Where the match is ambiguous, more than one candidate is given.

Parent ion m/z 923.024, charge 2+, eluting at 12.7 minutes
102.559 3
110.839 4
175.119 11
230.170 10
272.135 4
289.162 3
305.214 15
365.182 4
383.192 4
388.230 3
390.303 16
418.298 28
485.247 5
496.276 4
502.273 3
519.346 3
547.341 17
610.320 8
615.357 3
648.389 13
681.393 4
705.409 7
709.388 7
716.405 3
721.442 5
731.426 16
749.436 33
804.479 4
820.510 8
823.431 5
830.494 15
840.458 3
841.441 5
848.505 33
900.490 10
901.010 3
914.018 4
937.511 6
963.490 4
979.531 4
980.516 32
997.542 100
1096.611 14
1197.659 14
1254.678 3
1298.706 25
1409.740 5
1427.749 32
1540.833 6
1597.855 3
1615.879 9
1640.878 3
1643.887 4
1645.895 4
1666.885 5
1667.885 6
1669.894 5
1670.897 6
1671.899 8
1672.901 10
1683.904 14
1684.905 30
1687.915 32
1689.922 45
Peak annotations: 175.119: y1, 289.162: y2, 388.230: y3, 502.273: y4, 615.357: y5, 716.405: y6, 900.490: y8, 997.542: y9, 1096.611: y10, 1197.659: y11, 1298.706: y12, 1427.749: y13, 418.298: b1, 547.341: b2, 648.389: b3, 749.436: b4, 848.505: b5, 272.135: y2-NH3, 485.247: y4-NH3, 979.531: y9-H2O, 980.516: y9-NH3, 1409.740: y13-H2O, 731.426: b4-H2O, 830.494: b5-H2O, 390.303: a1, 519.346: a2, 721.442: a4, 820.510: a5, 914.018: precursor-H2O++, 383.192: int PPST, 496.276: int PPSTI, 610.320: int PPSTIN, 305.214: tag ion
Candidate sequences:
* (+304.21)-IETTVPPSTINVNR (0.99)
Molecular formula: C74[13C]7H138N20[15N]2O26
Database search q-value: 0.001
Source protein: DNA (cytosine-5)-methyltransferase 1 (Dnmt1, P13864)
Location: 537-550
Measured neutral mass: 1844.033 Da

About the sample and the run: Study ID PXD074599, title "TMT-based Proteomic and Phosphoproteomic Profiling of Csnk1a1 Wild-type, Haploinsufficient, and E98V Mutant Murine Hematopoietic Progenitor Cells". Taxonomy: Mus musculus. SDS lysis, PAC/SP3 Lys-C/trypsin digestion, TMTpro 16-plex labelling and pooling, Ti-IMAC phosphoenrichment, high-pH fractionation (46 proteome or 12 phospho fractions), Evosep One 60 SPD, Orbitrap Exploris 480 positive Top10 DDA with HCD. Sample conditions: material: hematopoietic progenitor cells; extract: total proteome; mixed genotypes: Csnk1a1 wild type, heterozygous floxed, haploinsufficient, E98V mutant; fraction: 28. The proteins were cleaved with trypsin. Note that the data were acquired on Orbitrap Exploris 480 with HCD fragmentation.